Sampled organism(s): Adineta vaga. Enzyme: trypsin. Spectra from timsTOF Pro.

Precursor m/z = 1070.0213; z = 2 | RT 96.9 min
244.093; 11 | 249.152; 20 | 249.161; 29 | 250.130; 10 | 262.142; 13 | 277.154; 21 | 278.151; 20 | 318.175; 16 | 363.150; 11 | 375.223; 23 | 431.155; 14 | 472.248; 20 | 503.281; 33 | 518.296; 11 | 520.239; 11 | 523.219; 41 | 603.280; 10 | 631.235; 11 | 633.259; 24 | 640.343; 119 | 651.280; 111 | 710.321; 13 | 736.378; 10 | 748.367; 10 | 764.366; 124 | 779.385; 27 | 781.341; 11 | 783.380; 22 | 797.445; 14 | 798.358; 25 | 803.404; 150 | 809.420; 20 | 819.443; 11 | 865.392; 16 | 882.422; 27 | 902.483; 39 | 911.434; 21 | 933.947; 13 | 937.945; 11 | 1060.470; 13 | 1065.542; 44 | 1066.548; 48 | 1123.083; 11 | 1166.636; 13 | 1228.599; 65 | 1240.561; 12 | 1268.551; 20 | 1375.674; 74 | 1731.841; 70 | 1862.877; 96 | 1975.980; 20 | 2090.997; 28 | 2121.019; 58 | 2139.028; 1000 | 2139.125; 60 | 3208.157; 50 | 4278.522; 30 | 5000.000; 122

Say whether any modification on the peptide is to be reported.
No modification to report.

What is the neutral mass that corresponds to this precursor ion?
Mass (neutral) 2138.028 Da, computed as (m/z − 1.00728) × 2.

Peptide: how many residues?
Residue count: 16.

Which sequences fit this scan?
YIMDQLFYYVYHQLDK
Assignment confidence: almost certain

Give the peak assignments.
precursor at 2139.03, y6 at 803.40, b6 at 764.37, y5 at 640.34, b5 at 651.28, y14 at 1862.88, y10 at 1375.67, y13 at 1731.84, y9 at 1228.60, y8 isotope at 1066.55, y8 at 1065.54, b4 at 523.22, y7 at 902.48, y4 at 503.28, a2 at 249.16, y3 at 375.22, b7 at 911.43, b2 at 277.15, y15 at 1975.98, y2 at 262.14

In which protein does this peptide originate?
CRAL-TRIO domain-containing protein (EDS130_LOCUS17647, A0A814KQ88, Adineta ricciae), residues 126 to 141; the same sequence is also encoded elsewhere (other genes: 1).

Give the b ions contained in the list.
b2, b4, b5, b6 and b7.

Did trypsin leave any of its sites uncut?
No site was missed.